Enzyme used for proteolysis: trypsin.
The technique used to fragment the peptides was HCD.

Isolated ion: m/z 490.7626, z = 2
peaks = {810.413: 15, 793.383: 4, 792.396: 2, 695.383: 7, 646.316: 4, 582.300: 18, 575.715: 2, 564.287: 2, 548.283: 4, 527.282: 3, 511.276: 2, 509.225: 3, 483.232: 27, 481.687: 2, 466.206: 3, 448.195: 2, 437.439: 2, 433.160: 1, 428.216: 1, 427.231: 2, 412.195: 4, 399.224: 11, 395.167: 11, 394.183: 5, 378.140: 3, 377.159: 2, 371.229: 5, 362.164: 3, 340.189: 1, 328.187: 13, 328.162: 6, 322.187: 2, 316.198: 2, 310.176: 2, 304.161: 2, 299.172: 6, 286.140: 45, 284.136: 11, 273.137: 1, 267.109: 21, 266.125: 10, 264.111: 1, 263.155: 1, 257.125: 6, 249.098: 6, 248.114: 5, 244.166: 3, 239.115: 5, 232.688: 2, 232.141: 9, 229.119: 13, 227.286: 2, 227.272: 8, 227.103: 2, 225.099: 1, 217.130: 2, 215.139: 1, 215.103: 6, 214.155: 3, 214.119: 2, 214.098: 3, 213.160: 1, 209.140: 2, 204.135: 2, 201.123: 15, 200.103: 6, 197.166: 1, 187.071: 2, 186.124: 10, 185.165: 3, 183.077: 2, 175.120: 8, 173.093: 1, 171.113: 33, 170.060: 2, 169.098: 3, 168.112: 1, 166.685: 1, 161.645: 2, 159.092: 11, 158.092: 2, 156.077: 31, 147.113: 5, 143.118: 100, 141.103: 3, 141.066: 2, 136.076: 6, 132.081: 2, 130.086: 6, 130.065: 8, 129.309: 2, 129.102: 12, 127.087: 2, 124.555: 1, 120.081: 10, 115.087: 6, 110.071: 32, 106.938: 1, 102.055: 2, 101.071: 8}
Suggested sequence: AVDLVAQQH
Confidence: near certain, 99%
Competing matches: none
Modified residues: none; Calculated monoisotopic mass: 979.5087 Da; Precursor error: +2.0 ppm; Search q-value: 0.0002; Precursor neutral mass: 979.511 Da; Termini: one end was not made by the enzyme
Interpreted peaks: 156.077 (y1); 284.136 (y2); 412.195 (y3); 483.232 (y4); 582.300 (y5); 695.383 (y6); 810.413 (y7); 171.113 (b2); 286.140 (b3); 399.224 (b4); 266.125 (y2-18); 267.109 (y2-17); 394.183 (y3-18); 395.167 (y3-17); 466.206 (y4-17); 792.396 (y7-18); 793.383 (y7-17); 143.118 (a2); 371.229 (a4); 185.165 (internal LV-28); 200.103 (internal AQ); 201.123 (internal DL-28); 213.160 (internal LV); 215.103 (internal VD); 229.119 (internal DL); 257.125 (internal QQ); 299.172 (internal VAQ); 328.162 (internal AQQ); 328.187 (internal VDL); 427.231 (internal VAQQ); 101.071 (Q immonium); 110.071 (H immonium)